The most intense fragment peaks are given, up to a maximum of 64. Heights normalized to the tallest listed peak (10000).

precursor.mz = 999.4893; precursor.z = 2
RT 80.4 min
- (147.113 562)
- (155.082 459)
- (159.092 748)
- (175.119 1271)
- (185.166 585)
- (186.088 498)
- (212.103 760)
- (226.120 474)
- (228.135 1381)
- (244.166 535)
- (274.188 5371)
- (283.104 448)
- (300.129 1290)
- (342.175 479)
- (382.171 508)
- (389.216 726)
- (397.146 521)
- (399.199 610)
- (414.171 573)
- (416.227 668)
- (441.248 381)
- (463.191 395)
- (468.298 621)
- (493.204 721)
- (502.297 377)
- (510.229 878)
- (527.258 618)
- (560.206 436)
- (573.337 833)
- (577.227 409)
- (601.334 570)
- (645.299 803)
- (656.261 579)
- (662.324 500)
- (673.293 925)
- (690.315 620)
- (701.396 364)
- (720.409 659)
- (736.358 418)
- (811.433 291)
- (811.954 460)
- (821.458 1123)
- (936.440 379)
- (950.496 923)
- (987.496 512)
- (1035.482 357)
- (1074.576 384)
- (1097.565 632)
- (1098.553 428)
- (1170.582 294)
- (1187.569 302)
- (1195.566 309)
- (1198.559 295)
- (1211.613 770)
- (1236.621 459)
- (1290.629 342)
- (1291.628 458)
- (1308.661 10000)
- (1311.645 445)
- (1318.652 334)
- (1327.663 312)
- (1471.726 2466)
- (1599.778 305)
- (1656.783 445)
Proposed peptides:
  LNNGQYPNFETFALDVR (near certain, 99%)
Modified residues: none | Molecular formula: C90H132N24O28 | Calculated mass: 1996.9643 Da | Intensity explained: 70% | From protein: Bromodomain adjacent to zinc finger domain protein 2B (Baz2b, A2AUY4) | Neutral mass: 1996.964 Da | Residues whose order the peaks leave open: L1-N2
Matched peaks:
- (147.113 562) <n/a>
- (155.082 459) <n/a>
- (159.092 748) <n/a>
- (175.119 1271) <y1>
- (185.166 585) <n/a>
- (186.088 498) <GQ internal>
- (212.103 760) <PN internal>
- (226.120 474) <n/a>
- (228.135 1381) <b2>
- (244.166 535) <n/a>
- (274.188 5371) <y2>
- (283.104 448) <n/a>
- (300.129 1290) <NGQ internal>
- (342.175 479) <b3>
- (382.171 508) <b4-NH3>
- (389.216 726) <y3>
- (397.146 521) <n/a>
- (399.199 610) <b4>
- (414.171 573) <NNGQ internal>
- (416.227 668) <n/a>
- (441.248 381) <n/a>
- (463.191 395) <NGQY internal>
- (468.298 621) <n/a>
- (493.204 721) <n/a>
- (502.297 377) <y4>
- (510.229 878) <b5-NH3>
- (527.258 618) <b5>
- (560.206 436) <n/a>
- (573.337 833) <y5>
- (577.227 409) <n/a>
- (601.334 570) <n/a>
- (645.299 803) <n/a>
- (656.261 579) <n/a>
- (662.324 500) <a6>
- (673.293 925) <b6-NH3>
- (690.315 620) <b6>
- (701.396 364) <n/a>
- (720.409 659) <y6>
- (736.358 418) <y12(2+)>
- (811.433 291) <n/a>
- (811.954 460) <n/a>
- (821.458 1123) <y7>
- (936.440 379) <n/a>
- (950.496 923) <y8>
- (987.496 512) <n/a>
- (1035.482 357) <n/a>
- (1074.576 384) <n/a>
- (1097.565 632) <y9>
- (1098.553 428) <n/a>
- (1170.582 294) <n/a>
- (1187.569 302) <n/a>
- (1195.566 309) <n/a>
- (1198.559 295) <n/a>
- (1211.613 770) <y10>
- (1236.621 459) <n/a>
- (1290.629 342) <n/a>
- (1291.628 458) <y11-NH3>
- (1308.661 10000) <y11>
- (1311.645 445) <n/a>
- (1318.652 334) <n/a>
- (1327.663 312) <n/a>
- (1471.726 2466) <y12>
- (1599.778 305) <y13>
- (1656.783 445) <y14>

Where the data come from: Organism: Mus musculus. Sample conditions: material: nuclear extract; extract: GFP-trap immunoprecipitate. The proteins were cleaved with trypsin. Peptides were fragmented with HCD and the spectra were recorded on Q Exactive HF-X.